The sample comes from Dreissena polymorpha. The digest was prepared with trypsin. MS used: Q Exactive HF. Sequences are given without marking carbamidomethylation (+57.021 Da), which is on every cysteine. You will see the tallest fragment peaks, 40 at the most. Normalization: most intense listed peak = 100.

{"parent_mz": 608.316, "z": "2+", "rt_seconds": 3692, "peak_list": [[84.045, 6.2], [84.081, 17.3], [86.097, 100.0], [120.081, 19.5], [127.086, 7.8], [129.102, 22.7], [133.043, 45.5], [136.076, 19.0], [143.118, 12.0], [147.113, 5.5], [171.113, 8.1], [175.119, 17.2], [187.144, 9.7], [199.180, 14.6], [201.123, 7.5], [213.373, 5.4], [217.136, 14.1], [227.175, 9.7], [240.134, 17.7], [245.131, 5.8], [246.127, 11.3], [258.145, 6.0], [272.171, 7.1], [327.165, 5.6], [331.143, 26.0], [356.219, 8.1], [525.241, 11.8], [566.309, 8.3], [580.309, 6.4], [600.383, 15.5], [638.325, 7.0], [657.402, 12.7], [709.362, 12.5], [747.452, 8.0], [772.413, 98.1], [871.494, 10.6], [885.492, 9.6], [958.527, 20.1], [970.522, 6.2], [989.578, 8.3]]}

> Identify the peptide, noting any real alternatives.
GLCIPFQQPR
Confidence in the match: 0.90

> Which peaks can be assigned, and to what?
immonium Q-NH3 84.045, immonium L/I 86.097, immonium F 120.081, immonium C(cam) 133.043, a2 143.118, b2 171.113, y1 175.119, y2 272.171, b3 331.143, y6 772.413, y7 885.492

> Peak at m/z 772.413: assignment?
m/z 772.413 = y6; the last 6 residues (PFQQPR), charge 1+.

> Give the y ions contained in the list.
y1, y2, y6 and y7.